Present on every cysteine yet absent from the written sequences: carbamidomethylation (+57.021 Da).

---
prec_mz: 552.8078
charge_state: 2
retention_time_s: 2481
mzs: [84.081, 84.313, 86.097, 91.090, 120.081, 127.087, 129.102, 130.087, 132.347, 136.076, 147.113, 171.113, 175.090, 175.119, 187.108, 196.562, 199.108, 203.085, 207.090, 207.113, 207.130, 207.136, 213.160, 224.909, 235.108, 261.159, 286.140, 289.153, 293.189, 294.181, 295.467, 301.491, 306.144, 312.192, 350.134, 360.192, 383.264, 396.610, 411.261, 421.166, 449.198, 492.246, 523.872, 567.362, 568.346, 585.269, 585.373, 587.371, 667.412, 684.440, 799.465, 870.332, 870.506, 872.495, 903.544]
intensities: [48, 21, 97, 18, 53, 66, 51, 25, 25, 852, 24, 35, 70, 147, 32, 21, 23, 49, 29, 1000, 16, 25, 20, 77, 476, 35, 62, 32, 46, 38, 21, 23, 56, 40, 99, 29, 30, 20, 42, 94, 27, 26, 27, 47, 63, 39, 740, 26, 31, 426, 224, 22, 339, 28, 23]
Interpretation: AYADVPTLVR [secure, 99%]
Mods: none | Molecular formula: C50H81N13O15 | Calculated monoisotopic mass: 1103.5975 Da | Mass error: +3.2 ppm | Cleavages seen: 5 of 9 | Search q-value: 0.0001 | Organism: Streptomyces peucetius | Neutral mass: 1103.601 Da | Residues the ladder does not order: A1-Y2, P6-V9
Interpreted peaks:
y1: 175.12
y5: 585.37
y5^2: 293.19
y6: 684.44
y7: 799.47
y8: 870.51
b2: 235.11
b3: 306.14
b4: 421.17
y5-H2O: 567.36
y5-NH3: 568.35
y6-NH3: 667.41
a2: 207.11
internal PT-CO: 171.11
internal PT: 199.11
internal LV: 213.16
internal ADV: 286.14
internal PTL-H2O: 294.18
internal PTL: 312.19
internal YAD: 350.13
internal VPTL: 411.26
L/I immonium: 86.10
Y immonium: 136.08

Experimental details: Origin (species): Streptomyces peucetius subsp. caesius. The digest was prepared with trypsin. MS instrument: Q Exactive HF | fragmentation: HCD.